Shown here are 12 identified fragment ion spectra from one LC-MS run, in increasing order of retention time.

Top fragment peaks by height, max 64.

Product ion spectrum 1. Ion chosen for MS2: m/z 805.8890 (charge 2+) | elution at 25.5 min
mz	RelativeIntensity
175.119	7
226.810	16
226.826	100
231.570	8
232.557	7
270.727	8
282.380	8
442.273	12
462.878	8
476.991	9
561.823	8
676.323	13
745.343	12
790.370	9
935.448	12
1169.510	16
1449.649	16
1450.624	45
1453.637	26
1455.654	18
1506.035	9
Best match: [TMTpro]-HSEYNPSSTER (good)
Monoisotopic mass: 1609.7657 Da
Matched intensity: 19%
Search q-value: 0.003
Residues whose order the peaks leave open: S2-Y4, P6-E10
Annotation: 1169.510: y10; 676.323: y6; 935.448: b5; 442.273: b1; 790.370: y7; 175.119: y1

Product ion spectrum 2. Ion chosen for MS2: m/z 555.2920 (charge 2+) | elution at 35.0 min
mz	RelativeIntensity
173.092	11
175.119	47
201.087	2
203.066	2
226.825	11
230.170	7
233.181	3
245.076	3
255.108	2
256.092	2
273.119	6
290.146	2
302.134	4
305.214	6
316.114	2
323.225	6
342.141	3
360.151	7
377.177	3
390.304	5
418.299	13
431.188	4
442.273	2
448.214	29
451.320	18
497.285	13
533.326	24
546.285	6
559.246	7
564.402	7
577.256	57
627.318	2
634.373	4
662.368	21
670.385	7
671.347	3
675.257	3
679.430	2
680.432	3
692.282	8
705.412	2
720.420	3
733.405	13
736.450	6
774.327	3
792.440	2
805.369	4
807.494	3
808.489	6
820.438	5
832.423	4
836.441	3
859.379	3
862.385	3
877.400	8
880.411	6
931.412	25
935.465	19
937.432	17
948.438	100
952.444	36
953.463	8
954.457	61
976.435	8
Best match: [TMTpro]-LDEASDR (firm)
Monoisotopic mass: 1108.5685 Da
Matched intensity: 41%
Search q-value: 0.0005
Residues whose order the peaks leave open: none
Annotation: 577.256: y5; 175.119: y1; 448.214: y4; 533.326: b2; 662.368: b3; 935.465: b6; 733.405: b4; 418.299: b1; 692.282: y6; 360.151: y3-NH3; 559.246: y5-H2O; 273.119: y2-NH3; 305.214: intact tag; 546.285: prec-H2O++; 390.304: a1; 820.438: b5; 634.373: a3; 431.188: y4-NH3; 675.257: y6-NH3; 377.177: y3; 705.412: a4; 290.146: y2; 316.114: internal DEA; 792.440: a5

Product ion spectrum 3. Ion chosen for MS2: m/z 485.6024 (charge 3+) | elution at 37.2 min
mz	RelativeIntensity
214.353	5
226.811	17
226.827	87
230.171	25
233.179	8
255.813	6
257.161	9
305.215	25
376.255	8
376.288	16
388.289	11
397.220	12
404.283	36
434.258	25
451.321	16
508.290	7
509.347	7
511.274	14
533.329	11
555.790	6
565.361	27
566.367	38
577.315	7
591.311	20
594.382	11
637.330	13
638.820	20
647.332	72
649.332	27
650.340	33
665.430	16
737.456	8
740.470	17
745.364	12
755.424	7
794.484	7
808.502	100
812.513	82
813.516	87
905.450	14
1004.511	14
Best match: [TMTpro]-EVEREYAVR (good)
Monoisotopic mass: 1453.7850 Da
Matched intensity: 17%
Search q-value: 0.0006
Residues whose order the peaks leave open: V8-R9
Annotation: 434.258: b1; 305.215: intact tag; 591.311: b7++; 511.274: y8++; 905.450: y7-NH3; 1004.511: y8-NH3; 637.330: y5; 397.220: y6++; 533.329: b2; 257.161: y2-NH3; 508.290: y4; 555.790: b6++

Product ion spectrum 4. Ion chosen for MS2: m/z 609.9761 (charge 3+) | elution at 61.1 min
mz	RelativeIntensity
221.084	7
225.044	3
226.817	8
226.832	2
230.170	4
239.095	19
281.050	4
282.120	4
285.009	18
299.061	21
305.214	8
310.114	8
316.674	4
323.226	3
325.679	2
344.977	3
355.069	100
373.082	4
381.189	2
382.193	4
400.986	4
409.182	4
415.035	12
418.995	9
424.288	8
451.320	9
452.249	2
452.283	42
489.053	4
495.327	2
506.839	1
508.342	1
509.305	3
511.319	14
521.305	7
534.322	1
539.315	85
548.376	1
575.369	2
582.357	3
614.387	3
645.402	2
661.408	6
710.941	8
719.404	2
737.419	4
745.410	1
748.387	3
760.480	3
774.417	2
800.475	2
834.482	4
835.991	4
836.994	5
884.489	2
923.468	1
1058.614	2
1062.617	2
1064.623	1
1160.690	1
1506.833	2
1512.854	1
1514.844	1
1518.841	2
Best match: [TMTpro]-M[Oxidation]PTMAAMC[Carbamidomethyl]YK[TMTpro] (good)
Monoisotopic mass: 1826.9048 Da
Matched intensity: 6%
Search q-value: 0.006
Residues whose order the peaks leave open: P2-A6
Annotation: 451.320: y1; 305.214: intact tag; 521.305: a2; 614.387: y2; 774.417: y3; 452.249: b1; 923.468: b6

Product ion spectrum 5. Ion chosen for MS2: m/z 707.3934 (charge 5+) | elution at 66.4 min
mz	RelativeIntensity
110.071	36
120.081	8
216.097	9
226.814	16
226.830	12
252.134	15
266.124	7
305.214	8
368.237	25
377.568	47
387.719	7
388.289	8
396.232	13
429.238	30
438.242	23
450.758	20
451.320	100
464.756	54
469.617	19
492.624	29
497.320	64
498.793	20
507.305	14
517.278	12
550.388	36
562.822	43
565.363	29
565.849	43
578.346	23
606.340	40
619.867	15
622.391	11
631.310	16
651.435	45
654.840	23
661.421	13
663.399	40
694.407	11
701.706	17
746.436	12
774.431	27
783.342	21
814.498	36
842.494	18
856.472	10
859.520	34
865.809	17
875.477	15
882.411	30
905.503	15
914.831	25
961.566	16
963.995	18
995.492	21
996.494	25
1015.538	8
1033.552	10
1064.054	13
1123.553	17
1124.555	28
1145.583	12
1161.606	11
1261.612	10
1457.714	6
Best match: [TMTpro]-QK[TMTpro]QHLYSISDEQLRPYFPENK[TMTpro] (firm)
Monoisotopic mass: 3531.9296 Da
Matched intensity: 36%
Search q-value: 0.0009
Residues whose order the peaks leave open: Q1-Q3, S7-I8, S9-Q12, L13-Y16
Annotation: 451.320: y1; 497.320: b3++; 377.568: b4+++; 565.849: b4++; 110.071: imm(H); 565.363: y2; 774.431: y4-NH3; 914.831: b17+++; 469.617: b6+++; 963.995: y13++; 865.809: b16+++; 396.232: y4++; 1064.054: y15++; 1145.583: y16++; 622.391: b5++; 694.407: y3; 1033.552: b12++; 120.081: imm(F); 305.214: intact tag; 387.719: y4-NH3++
Another precursor seems to contribute: [TMTpro]-SGTLPVHQIVGMGEAYR [z=3] - 663.399: b4; 783.342: y7; 859.520: b6; 882.411: y8; 995.492: y9; 1123.553: y10

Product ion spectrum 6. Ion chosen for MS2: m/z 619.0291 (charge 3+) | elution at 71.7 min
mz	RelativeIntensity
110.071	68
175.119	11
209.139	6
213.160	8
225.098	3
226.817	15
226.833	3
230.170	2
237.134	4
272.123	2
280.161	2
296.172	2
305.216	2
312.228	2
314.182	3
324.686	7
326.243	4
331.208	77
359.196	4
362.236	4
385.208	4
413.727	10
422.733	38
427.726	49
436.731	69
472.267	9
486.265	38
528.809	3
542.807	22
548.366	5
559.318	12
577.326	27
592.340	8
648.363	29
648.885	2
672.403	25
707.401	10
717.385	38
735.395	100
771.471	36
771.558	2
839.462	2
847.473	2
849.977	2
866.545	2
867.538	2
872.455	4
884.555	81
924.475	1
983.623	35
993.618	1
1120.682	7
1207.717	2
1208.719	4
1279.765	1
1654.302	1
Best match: [TMTpro]-GTNASHVLVLIDGVR (firm)
Monoisotopic mass: 1854.0648 Da
Matched intensity: 87%
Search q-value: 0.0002
Residues whose order the peaks leave open: T2-N3, I11-D12, G13-V14
Annotation: 735.395: b5; 884.555: y8; 331.208: y3; 436.731: b6++; 110.071: imm(H); 427.726: b6-H2O++; 717.385: b5-H2O; 486.265: b7++; 771.471: y7; 983.623: y9; 648.363: b4; 577.326: b3; 672.403: y6; 542.807: b8++; 559.318: y5; 175.119: y1; 707.401: a5; 213.160: internal VL; 592.340: b9++; 1120.682: y10; 209.139: internal HV-CO; 362.236: b1; 326.243: internal LVL; 385.208: internal IDGV; 872.455: b6; 237.134: internal HV; 225.098: internal SH; 314.182: y3-NH3; 305.216: intact tag; 1207.717: y11; 280.161: y5++; 272.123: internal DGV; 312.228: internal VLV; 648.885: b10++; 866.545: y8-H2O

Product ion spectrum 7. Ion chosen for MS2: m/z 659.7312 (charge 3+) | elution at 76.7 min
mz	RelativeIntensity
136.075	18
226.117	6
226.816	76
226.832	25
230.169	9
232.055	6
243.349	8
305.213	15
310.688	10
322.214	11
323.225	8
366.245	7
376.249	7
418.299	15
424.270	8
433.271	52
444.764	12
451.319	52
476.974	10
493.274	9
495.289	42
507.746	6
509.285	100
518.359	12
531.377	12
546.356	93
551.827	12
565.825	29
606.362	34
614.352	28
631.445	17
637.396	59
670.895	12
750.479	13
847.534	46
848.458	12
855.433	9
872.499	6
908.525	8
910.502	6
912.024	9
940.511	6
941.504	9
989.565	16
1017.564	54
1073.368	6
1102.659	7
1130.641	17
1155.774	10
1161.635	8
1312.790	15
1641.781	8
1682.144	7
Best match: [TMTpro]-RNIAEEIPIWK[TMTpro] (firm)
Monoisotopic mass: 1976.1704 Da
Matched intensity: 43%
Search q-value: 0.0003
Residues whose order the peaks leave open: R1-E5
Annotation: 509.285: b6++; 637.396: y2; 1017.564: b6; 451.319: y1; 847.534: y4; 565.825: b7++; 614.352: b8++; 1130.641: b7; 989.565: a6; 305.213: intact tag; 750.479: y3; 444.764: b5++; 670.895: b9++; 310.688: y2-NH3++; 424.270: y4++

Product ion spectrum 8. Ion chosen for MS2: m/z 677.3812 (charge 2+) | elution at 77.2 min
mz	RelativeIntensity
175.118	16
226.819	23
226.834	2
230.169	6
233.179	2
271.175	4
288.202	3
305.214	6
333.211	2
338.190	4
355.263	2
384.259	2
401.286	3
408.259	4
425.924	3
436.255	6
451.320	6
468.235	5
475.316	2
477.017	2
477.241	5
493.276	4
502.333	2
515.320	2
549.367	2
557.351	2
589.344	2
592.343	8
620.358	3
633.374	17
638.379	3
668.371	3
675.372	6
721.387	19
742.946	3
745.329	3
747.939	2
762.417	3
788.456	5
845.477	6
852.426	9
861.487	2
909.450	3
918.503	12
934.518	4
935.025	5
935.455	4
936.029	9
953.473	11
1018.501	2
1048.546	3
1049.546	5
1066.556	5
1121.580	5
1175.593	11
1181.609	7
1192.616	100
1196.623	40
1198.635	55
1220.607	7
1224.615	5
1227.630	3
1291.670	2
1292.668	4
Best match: [TMTpro]-MGVEMTLLR (firm)
Monoisotopic mass: 1352.7481 Da
Matched intensity: 28%
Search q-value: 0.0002
Residues whose order the peaks leave open: none
Annotation: 721.387: b4; 633.374: y5; 175.118: y1; 918.503: y8; 953.473: b6; 852.426: b5; 592.343: b3; 436.255: b1; 305.214: intact tag; 1066.556: b7; 935.455: b6-H2O; 493.276: b2; 271.175: y2-NH3; 408.259: a1; 401.286: y3; 762.417: y6; 288.202: y2; 668.371: prec-H2O++; 1048.546: b7-H2O; 502.333: y4; 861.487: y7; 384.259: y3-NH3

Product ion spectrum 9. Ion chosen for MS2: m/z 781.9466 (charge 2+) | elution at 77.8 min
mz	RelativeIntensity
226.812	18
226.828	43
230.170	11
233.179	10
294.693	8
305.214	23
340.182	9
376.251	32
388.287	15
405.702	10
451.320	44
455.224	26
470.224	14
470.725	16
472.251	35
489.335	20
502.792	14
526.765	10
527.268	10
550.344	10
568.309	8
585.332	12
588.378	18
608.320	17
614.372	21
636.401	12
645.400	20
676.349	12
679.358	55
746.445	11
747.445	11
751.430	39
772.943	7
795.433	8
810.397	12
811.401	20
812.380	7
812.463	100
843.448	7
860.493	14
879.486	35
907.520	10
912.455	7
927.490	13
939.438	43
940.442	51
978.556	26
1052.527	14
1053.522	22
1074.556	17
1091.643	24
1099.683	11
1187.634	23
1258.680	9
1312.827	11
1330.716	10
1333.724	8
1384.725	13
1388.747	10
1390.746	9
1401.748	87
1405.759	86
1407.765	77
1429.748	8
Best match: [TMTpro]-ALFDQVLPAER (firm)
Monoisotopic mass: 1561.8789 Da
Matched intensity: 33%
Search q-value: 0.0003
Residues whose order the peaks leave open: P8-R11
Annotation: 812.463: y7; 751.430: b4; 472.251: y4; 879.486: b5; 376.251: b1; 455.224: y4-NH3; 978.556: b6; 1091.643: b7; 305.214: intact tag; 1187.634: y10; 489.335: b2; 1074.556: y9; 927.490: y8; 636.401: b3; 585.332: y5; 795.433: y7-NH3; 568.309: y5-NH3; 772.943: prec-H2O++
Another precursor seems to contribute: [TMTpro]-SSEAMELLNAMNTGHK[TMTpro] [z=3] - 451.320: y1; 588.378: y2; 608.320: b3; 645.400: y3; 679.358: b4; 746.445: y4; 810.397: b5; 860.493: y5; 939.438: b6; 1052.527: b7

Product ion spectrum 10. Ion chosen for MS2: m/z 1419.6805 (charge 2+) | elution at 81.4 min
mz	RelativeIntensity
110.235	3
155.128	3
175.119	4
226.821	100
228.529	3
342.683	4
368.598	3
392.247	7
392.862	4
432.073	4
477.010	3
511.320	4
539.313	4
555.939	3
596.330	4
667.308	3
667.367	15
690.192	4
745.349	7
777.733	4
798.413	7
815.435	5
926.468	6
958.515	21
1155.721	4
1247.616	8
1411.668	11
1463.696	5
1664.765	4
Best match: [TMTpro]-SFGAMQTFNSSEMSAPQMQSVLR (firm)
Monoisotopic mass: 2837.3471 Da
Matched intensity: 35%
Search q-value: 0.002
Residues whose order the peaks leave open: T7-F8, N9-S10, S11-E12, M13-A15, P16-L22
Annotation: 958.515: y8; 667.367: b4; 1247.616: y11; 392.247: b1; 798.413: b5; 926.468: b6; 1463.696: y13; 596.330: b3; 539.313: b2; 1664.765: y15; 175.119: y1; 511.320: a2

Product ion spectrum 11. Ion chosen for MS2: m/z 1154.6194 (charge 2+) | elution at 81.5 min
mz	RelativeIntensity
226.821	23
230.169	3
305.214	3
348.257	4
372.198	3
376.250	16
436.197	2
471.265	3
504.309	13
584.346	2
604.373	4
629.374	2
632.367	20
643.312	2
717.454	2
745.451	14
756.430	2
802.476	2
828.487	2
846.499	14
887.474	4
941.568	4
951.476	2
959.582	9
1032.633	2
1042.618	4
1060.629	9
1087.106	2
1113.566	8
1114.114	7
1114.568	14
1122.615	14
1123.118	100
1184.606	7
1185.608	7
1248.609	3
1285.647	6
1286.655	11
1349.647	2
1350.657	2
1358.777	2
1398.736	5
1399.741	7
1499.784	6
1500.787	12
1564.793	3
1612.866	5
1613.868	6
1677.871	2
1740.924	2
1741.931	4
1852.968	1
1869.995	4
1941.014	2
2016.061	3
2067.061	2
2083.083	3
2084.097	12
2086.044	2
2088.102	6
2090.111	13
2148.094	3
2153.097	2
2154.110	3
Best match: [TMTpro]-AQQLTLTAPEMTALVGGM[Oxidation]R (good)
Monoisotopic mass: 2307.2251 Da
Matched intensity: 47%
Residues whose order the peaks leave open: A8-E10, M11-V15, G16-R19
Annotation: 632.367: b3; 376.250: b1; 846.499: b5; 745.451: b4; 1122.615: prec-CH4SO++; 504.309: b2; 1060.629: b7; 959.582: b6; 1113.566: y11-CH4SO; 1185.608: y12-CH4SO iso1; 1399.741: y14-CH4SO iso1; 1184.606: y12-CH4SO; 1613.868: y16-CH4SO iso1; 1499.784: y15-CH4SO; 1285.647: y13-CH4SO; 1398.736: y14-CH4SO; 1612.866: y16-CH4SO; 1042.618: b7-H2O; 604.373: a3; 887.474: y9-CH4SO; 941.568: b6-H2O; 348.257: a1; 471.265: y5-CH4SO; 372.198: y4-CH4SO; 305.214: intact tag; 1248.609: y12; 828.487: b5-H2O; 1350.657: y13 iso1; 717.454: a4; 436.197: y4; 756.430: y8-CH4SO; 1740.924: y17-CH4SO; 643.312: internal PEMTAL; 1032.633: a7; 584.346: y6-CH4SO; 951.476: y9; 1349.647: y13

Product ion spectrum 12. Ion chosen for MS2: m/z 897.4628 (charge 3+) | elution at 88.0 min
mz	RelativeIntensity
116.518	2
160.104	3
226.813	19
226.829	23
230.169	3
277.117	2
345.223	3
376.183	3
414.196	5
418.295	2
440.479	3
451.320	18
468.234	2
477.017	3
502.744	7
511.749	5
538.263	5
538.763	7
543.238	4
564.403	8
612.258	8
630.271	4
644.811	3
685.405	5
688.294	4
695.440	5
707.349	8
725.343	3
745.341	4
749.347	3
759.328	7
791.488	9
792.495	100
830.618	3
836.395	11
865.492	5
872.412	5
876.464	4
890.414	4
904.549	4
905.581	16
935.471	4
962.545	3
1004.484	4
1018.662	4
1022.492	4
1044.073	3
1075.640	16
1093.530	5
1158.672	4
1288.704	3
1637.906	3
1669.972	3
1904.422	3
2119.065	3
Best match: [TMTpro]-ASEDEVSAVFEM[Oxidation]PLAQALHLGR (good)
Monoisotopic mass: 2689.3706 Da
Matched intensity: 16%
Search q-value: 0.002
Residues whose order the peaks leave open: A1-D4, V9-M12, P13-L14, A15-H19, L20-R22
Annotation: 1075.640: y10; 836.395: b5; 707.349: b4; 1093.530: b8; 865.492: y8; 935.471: b6; 1022.492: b7; 1004.484: b7-H2O; 1158.672: y11-CH4SO; 345.223: y3

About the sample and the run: Cleaved with trypsin. MS/MS acquired on Orbitrap Fusion Lumos.